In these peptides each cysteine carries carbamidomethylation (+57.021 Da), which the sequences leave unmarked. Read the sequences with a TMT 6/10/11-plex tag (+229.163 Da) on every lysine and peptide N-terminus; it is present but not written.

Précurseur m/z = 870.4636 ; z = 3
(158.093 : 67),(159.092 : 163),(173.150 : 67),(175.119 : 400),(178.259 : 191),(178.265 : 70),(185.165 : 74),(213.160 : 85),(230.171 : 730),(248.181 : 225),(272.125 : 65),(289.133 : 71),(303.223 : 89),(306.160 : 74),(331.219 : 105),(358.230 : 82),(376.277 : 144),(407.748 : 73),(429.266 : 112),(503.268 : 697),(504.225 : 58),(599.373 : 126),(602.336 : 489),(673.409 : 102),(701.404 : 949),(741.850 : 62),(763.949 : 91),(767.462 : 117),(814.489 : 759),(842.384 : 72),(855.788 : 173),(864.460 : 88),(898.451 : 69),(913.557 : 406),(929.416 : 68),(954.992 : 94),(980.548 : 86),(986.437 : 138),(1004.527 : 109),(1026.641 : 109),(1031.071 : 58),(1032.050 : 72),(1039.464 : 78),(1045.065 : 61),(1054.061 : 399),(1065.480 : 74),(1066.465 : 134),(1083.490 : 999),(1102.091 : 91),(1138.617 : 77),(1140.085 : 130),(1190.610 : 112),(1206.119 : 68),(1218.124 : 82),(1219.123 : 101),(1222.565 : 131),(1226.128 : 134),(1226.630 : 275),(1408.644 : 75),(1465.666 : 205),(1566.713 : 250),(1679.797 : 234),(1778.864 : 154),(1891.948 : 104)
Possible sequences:
#1 TGDVVIVLTGWRPGSGYTNTMR (very high)
Modified residues: only the fixed ones | Molecular formula: C112[13C]4H186N31[15N]O34S | Error: +2.1 ppm | Matched intensity: 79% | Backbone bonds with an ion: 16 of 21
Fragment annotation: 158.093 -> y1-NH3; 159.092 -> W immonium; 175.119 -> y1; 185.165 -> int. VI-CO; 213.160 -> int. VI; 230.171 -> tag ion; 272.125 -> int. GDV; 289.133 -> y2-NH3; 303.223 -> a1; 306.160 -> y2; 331.219 -> b1; 503.268 -> b3; 504.225 -> y4-NH3; 602.336 -> b4; 673.409 -> a5; 701.404 -> b5; 741.850 -> y13++; 763.949 -> b12++; 814.489 -> b6; 842.384 -> y7; 864.460 -> prec-H2O+++; 898.451 -> y16++; 913.557 -> b7; 929.416 -> y8; 954.992 -> y17++; 986.437 -> y9; 1004.527 -> y18++; 1026.641 -> b8; 1045.065 -> b18++; 1054.061 -> y19++; 1065.480 -> y10-H2O; 1066.465 -> y10-NH3; 1083.490 -> y10; 1102.091 -> b19++; 1140.085 -> y21++; 1222.565 -> y11-NH3; 1408.644 -> y12-NH3; 1465.666 -> y13-NH3; 1566.713 -> y14-NH3; 1679.797 -> y15-NH3; 1778.864 -> y16-NH3; 1891.948 -> y17-NH3

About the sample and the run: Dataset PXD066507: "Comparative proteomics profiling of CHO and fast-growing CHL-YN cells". Derived from Cricetulus griseus. Experimental condition: tmt channels: CHO-K1-IgG cells, CHL-YN-IgG cells, lung tissue (triplicates); fraction: 24. Digestion was done with trypsin. Spectra were recorded on Orbitrap Fusion Lumos using HCD fragmentation.